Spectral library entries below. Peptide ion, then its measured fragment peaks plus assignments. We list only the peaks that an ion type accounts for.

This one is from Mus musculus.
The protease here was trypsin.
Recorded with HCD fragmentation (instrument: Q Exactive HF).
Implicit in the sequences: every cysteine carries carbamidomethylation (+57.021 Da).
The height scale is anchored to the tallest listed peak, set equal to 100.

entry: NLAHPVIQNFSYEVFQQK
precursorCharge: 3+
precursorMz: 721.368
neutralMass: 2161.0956
m_z: [1204.599, 1028.490, 987.531, 941.466, 873.495, 778.405, 760.396, 745.432, 649.365, 632.348, 550.298, 479.213, 436.227, 408.236, 403.229, 392.180, 386.203, 385.217, 380.143, 375.201, 299.171, 293.112, 276.132, 275.171, 265.117, 258.143, 257.124, 251.102, 243.108, 242.148, 228.134, 223.107, 200.139, 197.128, 185.127, 169.133, 147.112, 136.075, 130.086, 129.102, 120.081]
I: [5, 24, 20, 8, 23, 25, 7, 22, 20, 20, 39, 3, 29, 3, 6, 5, 19, 6, 7, 5, 6, 7, 5, 14, 5, 21, 4, 4, 6, 4, 15, 7, 22, 6, 5, 3, 20, 53, 17, 36, 100]
ion: ["b11-NH3", "y8", "b9", "y7", "b8", "y6", "y6-H2O", "b7", "y5", "b6", "y4", "SYEV internal", "b4", "a4", "y3", "YEV internal", "y3-NH3", "y3-H2O", "SYE internal", "VFQ internal", "b3", "YE internal", "FQ internal", "y2", "YE-CO internal", "y2-NH3", "QQ internal", "SY internal", "QN internal", "IQ internal", "b2", "SY-CO internal", "a2", "PV internal", "LA internal", "PV-CO internal", "y1", "immonium Y", "y1-NH3", "y1-H2O", "immonium F"]
Assignment confidence: high

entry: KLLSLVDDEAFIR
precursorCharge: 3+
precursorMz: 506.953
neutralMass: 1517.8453
m_z: [1013.544, 884.502, 865.399, 750.371, 635.350, 617.339, 555.382, 537.372, 527.391, 442.298, 435.272, 424.291, 418.244, 355.267, 337.256, 330.128, 288.202, 271.174, 245.074, 231.059, 219.111, 217.081, 213.159, 203.065, 201.122, 191.118, 185.164, 175.118, 173.128, 169.133, 158.092, 120.081]
I: [6, 6, 41, 28, 44, 8, 42, 10, 9, 6, 61, 6, 6, 16, 7, 6, 34, 15, 8, 7, 8, 9, 5, 6, 24, 8, 24, 88, 42, 5, 6, 100]
ion: ["b9", "b8", "y7", "y6", "y5", "y5-H2O", "b5", "b5-H2O", "a5", "b4", "y3", "b4-H2O", "y3-NH3", "b3", "b3-H2O", "VDD internal", "y2", "y2-NH3", "DE internal", "DD internal", "AF internal", "DE-CO internal", "LV internal", "DD-CO internal", "LS internal", "AF-CO internal", "LV-CO internal", "y1", "LS-CO internal", "b3-H2O++", "y1-NH3", "immonium F"]
Assignment confidence: high